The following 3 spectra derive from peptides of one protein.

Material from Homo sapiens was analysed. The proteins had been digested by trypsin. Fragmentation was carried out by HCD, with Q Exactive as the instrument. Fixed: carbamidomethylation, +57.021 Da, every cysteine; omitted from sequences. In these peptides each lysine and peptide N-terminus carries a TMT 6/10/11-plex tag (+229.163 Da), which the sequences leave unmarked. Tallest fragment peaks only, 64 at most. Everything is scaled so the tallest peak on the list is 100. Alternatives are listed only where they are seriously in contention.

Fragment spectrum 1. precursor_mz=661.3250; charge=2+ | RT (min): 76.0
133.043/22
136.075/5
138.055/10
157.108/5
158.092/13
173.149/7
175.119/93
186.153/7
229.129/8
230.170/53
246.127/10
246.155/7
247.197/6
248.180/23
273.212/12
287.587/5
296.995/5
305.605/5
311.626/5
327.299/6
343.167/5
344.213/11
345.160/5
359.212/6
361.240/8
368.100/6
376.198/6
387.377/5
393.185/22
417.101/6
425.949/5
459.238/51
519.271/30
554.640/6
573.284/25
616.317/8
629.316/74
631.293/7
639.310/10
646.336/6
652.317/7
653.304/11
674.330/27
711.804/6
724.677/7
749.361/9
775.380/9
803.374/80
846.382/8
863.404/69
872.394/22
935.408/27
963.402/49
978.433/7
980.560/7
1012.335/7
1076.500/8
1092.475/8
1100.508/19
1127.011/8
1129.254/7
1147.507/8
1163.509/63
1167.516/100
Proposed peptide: NDNTECLAR, firm, 99%
Fragment ions:
* 175.12 = y1
* 246.16 = y2
* 519.27 = y4
* 749.36 = y6
* 863.40 = y7
* 978.43 = y8
* 344.21 = b1
* 459.24 = b2
* 573.28 = b3
* 674.33 = b4
* 803.37 = b5
* 963.40 = b6
* 157.11 = y1-H2O
* 158.09 = y1-NH3
* 229.13 = y2-NH3
* 631.29 = y5-NH3
* 846.38 = y7-NH3
* 646.34 = a4
* 775.38 = a5
* 935.41 = a6
* 652.32 = precursor-H2O++
* 345.16 = CLA internal
* 133.04 = imm(C(cam))
* 230.17 = intact tag

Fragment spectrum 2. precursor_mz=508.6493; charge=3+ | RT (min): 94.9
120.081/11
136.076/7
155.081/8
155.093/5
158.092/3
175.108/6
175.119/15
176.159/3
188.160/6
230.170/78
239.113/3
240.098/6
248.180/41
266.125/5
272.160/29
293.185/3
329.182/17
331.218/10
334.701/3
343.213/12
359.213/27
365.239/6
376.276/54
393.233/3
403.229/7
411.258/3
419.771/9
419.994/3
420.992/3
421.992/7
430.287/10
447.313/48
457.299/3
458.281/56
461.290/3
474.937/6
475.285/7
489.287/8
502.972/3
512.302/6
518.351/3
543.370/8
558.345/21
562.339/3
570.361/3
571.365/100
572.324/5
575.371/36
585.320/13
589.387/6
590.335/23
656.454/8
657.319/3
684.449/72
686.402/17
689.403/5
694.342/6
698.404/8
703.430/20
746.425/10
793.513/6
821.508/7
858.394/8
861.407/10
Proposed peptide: Q(+0.98)VLLHQQAK, firm, 99%
Fragment ions:
* 376.28 = y1
* 447.31 = y2
* 575.37 = y3
* 703.43 = y4
* 359.21 = b1
* 458.28 = b2
* 571.37 = b3
* 684.45 = b4
* 821.51 = b5
* 411.26 = b5++
* 475.29 = b6++
* 558.35 = y3-NH3
* 686.40 = y4-NH3
* 331.22 = a1
* 430.29 = a2
* 543.37 = a3
* 656.45 = a4
* 793.51 = a5
* 502.97 = precursor-NH3+++
* 266.13 = HQ internal
* 230.17 = intact tag

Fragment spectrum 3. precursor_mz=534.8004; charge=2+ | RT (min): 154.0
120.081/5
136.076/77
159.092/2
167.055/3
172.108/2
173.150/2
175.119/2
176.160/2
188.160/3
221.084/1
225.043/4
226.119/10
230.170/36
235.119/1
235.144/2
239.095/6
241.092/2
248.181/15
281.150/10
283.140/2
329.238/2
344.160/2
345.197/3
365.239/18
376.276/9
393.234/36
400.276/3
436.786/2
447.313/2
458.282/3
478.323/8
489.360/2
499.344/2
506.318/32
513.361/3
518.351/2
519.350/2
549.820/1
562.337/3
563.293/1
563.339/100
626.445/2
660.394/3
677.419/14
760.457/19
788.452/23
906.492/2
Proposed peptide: YLGPQYV, good, 90%
Fragment ions:
* 281.15 = y2
* 393.23 = b1
* 506.32 = b2
* 563.34 = b3
* 660.39 = b4
* 788.45 = b5
* 365.24 = a1
* 478.32 = a2
* 760.46 = a5
* 226.12 = PQ internal
* 283.14 = GPQ internal
* 136.08 = imm(Y)
* 230.17 = intact tag

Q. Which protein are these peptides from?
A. Lactotransferrin (LTF, P02788).

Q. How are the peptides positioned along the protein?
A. QVLLHQQAK (630-638), NDNTECLAR (663-671), YLGPQYV (681-687).

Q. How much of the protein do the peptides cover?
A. 4% coverage, from 25 of 710 residues.